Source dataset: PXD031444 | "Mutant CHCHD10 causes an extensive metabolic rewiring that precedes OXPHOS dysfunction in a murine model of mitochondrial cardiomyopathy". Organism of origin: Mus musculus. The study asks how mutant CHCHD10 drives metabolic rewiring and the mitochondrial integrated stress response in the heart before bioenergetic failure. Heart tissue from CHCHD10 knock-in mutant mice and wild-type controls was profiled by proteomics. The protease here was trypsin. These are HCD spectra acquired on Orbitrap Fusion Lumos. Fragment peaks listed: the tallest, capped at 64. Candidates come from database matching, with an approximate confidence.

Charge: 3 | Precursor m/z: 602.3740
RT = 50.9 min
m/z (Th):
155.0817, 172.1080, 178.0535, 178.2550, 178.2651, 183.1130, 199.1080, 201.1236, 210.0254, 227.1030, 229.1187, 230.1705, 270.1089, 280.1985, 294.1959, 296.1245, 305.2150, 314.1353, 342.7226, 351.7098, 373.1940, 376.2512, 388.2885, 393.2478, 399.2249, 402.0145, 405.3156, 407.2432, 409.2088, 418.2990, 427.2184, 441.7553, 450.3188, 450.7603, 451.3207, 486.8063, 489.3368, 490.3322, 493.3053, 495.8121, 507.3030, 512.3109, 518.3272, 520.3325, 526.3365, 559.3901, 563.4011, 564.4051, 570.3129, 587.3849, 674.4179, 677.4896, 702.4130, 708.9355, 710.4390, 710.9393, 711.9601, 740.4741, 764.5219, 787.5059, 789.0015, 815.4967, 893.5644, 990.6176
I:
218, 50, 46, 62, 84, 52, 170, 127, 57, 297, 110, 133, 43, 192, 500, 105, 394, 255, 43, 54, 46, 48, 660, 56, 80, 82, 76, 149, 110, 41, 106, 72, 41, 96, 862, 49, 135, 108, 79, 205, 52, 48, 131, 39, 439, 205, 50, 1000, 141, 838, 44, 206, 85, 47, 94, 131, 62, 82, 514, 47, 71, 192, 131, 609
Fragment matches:
* 451.3207 = y1
* 564.4051 = y2
* 677.4896 = y3
* 764.5219 = y4
* 893.5644 = y5
* 990.6176 = y6
* 495.8121 = y6^2
* 711.9601 = y7^2
* 740.4741 = y8^2
* 789.0015 = y9^2
* 526.3365 = y9^3
* 229.1187 = b2
* 815.4967 = b5
* 486.8063 = y6-H2O^2
* 201.1236 = a2
* 787.5059 = a5
* 270.1089 = int(DPG)
* 296.1245 = int(PES-H2O)
* 314.1353 = int(PES)
* 427.2184 = int(PESI)
* 587.3849 = int(PGK[+304.2071])
* 702.4130 = int(DPGK[+304.2071])
* 305.2150 = intact tag
Proposed peptide: LDPGK[+304.2071]PESILK[+304.2071]
Confidence in the match: 0.99
Elemental formula: C70[13C]14H143N15[15N]4O23; Explained intensity: 58%; Bonds covered: 9 of 10; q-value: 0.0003; Protein: LRP chaperone MESD (Mesd, Q9ERE7); Position in protein: 87-97; Taxon: Mus musculus; Measured neutral mass: 1804.100 Da